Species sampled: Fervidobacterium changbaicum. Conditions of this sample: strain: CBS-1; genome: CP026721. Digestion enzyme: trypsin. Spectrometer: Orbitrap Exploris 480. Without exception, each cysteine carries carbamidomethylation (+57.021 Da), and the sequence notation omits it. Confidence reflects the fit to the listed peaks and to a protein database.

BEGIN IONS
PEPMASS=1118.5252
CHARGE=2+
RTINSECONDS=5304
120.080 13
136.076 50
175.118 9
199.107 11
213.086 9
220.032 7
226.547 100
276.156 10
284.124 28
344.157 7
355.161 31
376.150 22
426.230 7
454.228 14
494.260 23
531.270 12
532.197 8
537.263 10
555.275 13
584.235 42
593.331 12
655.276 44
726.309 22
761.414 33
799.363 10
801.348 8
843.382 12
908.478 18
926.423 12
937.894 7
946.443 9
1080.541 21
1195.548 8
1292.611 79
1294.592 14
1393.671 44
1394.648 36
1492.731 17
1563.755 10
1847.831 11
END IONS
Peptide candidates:
1. EPYPDAAVTPDGDFPAVFAEK	0.99
Modifications: none | Chemical formula: C103H146N22O34 | Precursor error: -0.6 ppm | Matched intensity: 70% | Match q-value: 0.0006 | Protein: Dipeptidase PepV (CBS1_03645, A0ABX5QR39) | Organism: Fervidobacterium changbaicum | Measured neutral mass: 2235.036 Da | Order not shown by the fragments: E1-A6, G12-D13, P15-A16, F18-A19, E20-K21
Peak annotations: 1292.611 y12, 136.076 imm(Y), 655.276 b6-18, 1393.671 y13, 584.235 b5-18, 761.414 y7, 355.161 int(PDAA), 284.124 int(PDA), 494.260 y4, 726.309 b7-18, 376.150 int(YPD), 1080.541 y10, 908.478 y8, 1492.731 y14, 454.228 int(PDAAV), 555.275 int(PDAAVT), 120.080 imm(F), 926.423 b9-18, 593.331 y5, 843.382 b8, 199.107 a2, 1563.755 y15, 276.156 y2, 213.086 int(PD), 1195.548 y11